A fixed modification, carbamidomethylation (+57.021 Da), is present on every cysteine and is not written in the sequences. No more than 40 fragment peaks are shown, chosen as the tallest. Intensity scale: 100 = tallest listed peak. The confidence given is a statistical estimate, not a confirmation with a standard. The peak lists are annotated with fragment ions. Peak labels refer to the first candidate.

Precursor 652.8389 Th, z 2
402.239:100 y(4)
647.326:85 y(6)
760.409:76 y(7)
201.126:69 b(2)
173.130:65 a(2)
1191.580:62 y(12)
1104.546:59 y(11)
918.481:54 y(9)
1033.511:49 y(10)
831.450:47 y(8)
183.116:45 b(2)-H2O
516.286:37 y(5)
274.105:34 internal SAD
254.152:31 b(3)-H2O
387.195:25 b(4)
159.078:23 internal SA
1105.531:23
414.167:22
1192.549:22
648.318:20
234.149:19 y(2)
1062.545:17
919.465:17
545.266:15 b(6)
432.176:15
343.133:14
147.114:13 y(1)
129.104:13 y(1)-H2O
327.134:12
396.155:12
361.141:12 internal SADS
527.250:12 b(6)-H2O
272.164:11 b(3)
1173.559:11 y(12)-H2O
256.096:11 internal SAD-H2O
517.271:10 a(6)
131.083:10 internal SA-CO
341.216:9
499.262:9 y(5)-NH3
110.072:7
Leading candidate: ISADSAIMNPASK
Probability correct: 0.99
Mods: none; Elemental formula: C54H93N15O20S; Theoretical neutral mass: 1303.6442 Da; Error: +14.6 ppm; Share of listed intensity explained: 84%; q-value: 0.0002; Organism: Homo sapiens; Measured neutral mass: 1303.663 Da; Termini: one end was not made by the enzyme; Order not shown by the fragments: P10-A11

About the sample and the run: The sample under study is from Homo sapiens. Sample conditions: strain: HK-2; material: cells. Proteolysis: trypsin. Fragment spectra were generated by HCD and measured on Q Exactive.